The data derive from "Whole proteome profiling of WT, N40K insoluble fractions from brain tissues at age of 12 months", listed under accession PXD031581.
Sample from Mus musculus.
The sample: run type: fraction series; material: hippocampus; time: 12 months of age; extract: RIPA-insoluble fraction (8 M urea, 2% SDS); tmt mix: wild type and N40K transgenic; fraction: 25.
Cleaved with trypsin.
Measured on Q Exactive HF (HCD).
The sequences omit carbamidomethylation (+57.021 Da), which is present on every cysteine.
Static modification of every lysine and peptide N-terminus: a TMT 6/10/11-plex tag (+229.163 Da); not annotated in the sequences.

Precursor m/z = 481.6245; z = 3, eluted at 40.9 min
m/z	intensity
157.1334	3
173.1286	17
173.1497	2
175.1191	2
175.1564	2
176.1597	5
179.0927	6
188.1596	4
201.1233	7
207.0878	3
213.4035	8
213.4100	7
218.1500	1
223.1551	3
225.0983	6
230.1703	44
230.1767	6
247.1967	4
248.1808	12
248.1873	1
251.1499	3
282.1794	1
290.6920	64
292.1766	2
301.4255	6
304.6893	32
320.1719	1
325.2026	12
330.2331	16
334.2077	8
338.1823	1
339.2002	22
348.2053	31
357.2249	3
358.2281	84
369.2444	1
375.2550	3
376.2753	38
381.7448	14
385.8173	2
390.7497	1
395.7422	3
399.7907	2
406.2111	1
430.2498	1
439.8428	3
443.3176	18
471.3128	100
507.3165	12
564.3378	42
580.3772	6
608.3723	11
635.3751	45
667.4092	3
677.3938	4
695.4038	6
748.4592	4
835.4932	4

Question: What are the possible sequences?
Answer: QLHSLAGMK (confidence 0.99)

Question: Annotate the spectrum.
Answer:
173.1286	int SL-CO
201.1233	int SL
207.0878	int HS-H2O
223.1551	int LH-CO
225.0983	int HS
230.1703	whole tag
251.1499	int LH
304.6893	b3++
320.1719	int LHS-H2O
330.2331	a1
338.1823	int LHS
339.2002	b4-H2O++
348.2053	b4++
358.2281	b1
376.2753	y1
395.7422	b5-H2O++
443.3176	a2
471.3128	b2
507.3165	y2
564.3378	y3
580.3772	a3
608.3723	b3
635.3751	y4
667.4092	a4
677.3938	b4-H2O
695.4038	b4
748.4592	y5
835.4932	y6

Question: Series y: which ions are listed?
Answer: y1, y2, y3, y4, y5 and y6.

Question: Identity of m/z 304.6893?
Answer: The ion b3++ accounts for m/z 304.6893: the first 3 residues (QLH), charge 2+.

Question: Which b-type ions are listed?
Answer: b1, b2, b3 and b4.